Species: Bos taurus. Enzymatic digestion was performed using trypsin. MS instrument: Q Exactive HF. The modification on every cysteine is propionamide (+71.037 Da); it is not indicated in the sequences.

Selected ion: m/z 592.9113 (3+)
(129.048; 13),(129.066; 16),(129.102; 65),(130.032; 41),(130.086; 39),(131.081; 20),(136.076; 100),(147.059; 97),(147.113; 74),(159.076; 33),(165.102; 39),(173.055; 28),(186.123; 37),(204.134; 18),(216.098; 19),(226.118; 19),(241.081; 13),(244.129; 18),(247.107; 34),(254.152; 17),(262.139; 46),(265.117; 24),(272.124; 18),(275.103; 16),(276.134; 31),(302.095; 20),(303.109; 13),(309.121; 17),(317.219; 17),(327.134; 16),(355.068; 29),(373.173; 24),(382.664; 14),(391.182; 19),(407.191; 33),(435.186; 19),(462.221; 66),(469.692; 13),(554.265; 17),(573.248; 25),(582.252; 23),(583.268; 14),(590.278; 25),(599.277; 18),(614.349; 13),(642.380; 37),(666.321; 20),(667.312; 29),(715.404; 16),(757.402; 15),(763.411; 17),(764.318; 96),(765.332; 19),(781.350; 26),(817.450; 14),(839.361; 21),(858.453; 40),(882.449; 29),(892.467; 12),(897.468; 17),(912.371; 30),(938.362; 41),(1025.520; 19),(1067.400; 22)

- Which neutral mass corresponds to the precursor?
  Multiplying (m/z − 1.00728) by 3 gives a neutral mass of 1775.712 Da.

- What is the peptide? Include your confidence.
  YN(deam)GVFQECCQAEDK [near certain]

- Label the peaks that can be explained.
  imm. Y: 136.08
y6: 764.32
y1: 147.11
y4: 462.22
y1-H2O: 129.10
y2: 262.14
y7: 938.36
y1-NH3: 130.09
a4: 407.19
y5: 590.28
y5-NH3: 573.25
y3-H2O: 373.17
b5: 582.25
y8: 1067.40
b7: 839.36
b4: 435.19
y3: 391.18
internal N(deam)GV: 272.12
y2-H2O: 244.13
y6++: 382.66
y7++: 469.69

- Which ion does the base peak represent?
  m/z 136.076: imm. Y, the immonium ion of tyrosine.